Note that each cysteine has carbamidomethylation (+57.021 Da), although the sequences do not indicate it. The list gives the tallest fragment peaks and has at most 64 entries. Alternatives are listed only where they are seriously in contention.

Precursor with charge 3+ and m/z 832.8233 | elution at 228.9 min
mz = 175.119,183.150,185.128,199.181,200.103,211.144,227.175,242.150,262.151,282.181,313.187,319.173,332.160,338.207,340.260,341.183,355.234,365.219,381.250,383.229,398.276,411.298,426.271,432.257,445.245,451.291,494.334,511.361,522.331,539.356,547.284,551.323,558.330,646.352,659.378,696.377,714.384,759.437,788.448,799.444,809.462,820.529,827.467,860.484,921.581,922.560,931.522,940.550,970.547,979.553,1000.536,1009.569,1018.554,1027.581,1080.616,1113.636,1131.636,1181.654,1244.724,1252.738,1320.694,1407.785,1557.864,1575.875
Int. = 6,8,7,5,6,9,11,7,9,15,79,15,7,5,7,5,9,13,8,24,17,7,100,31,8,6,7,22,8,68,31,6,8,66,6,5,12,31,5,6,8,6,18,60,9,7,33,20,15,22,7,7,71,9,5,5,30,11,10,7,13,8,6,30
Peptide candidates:
1. IAQLIPLATPAYLLSATLVDLGSR, 99%
Mods: none
Molecular formula: C115H194N28O33
Mass error: +4.7 ppm
Intensity explained: 85%
Cleavages seen: 19 of 23
Neutral mass: 2495.448 Da
Explained peaks: 175.119 [y(1)], 183.150 [internal-IP-CO], 185.128 [b(2)], 199.181 [internal-LI-CO], 200.103 [internal-AQ], 211.144 [internal-IP], 227.175 [internal-LI], 242.150 [internal-QL], 262.151 [y(2)], 282.181 [internal-PLA], 313.187 [b(3)], 319.173 [y(3)], 332.160 [internal-PAY], 341.183 [internal-ATPA], 355.234 [internal-QLI], 383.229 [internal-PLAT], 398.276 [a(4)], 426.271 [b(4)], 432.257 [y(4)], 445.245 [internal-PAYL], 511.361 [a(5)], 522.331 [b(5)-NH3], 539.356 [b(5)], 547.284 [y(5)], 551.323 [internal-PLATPA], 558.330 [internal-PAYLL], 646.352 [y(6)], 759.437 [y(7)], 788.448 [y(15)(2+)], 820.529 [b(8)], 860.484 [y(8)], 921.581 [b(9)], 931.522 [y(9)], 970.547 [y(19)-H2O(2+)], 979.553 [y(19)(2+)], 1000.536 [y(10)-H2O], 1018.554 [y(10)], 1027.581 [y(20)-NH3(2+)], 1113.636 [y(11)-H2O], 1131.636 [y(11)], 1244.724 [y(12)], 1252.738 [b(12)], 1407.785 [y(13)], 1557.864 [y(15)-H2O], 1575.875 [y(15)]

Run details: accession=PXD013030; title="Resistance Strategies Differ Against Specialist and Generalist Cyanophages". Proteins were proteolysed with trypsin. Peptides were fragmented with HCD and the spectra were recorded on Q Exactive.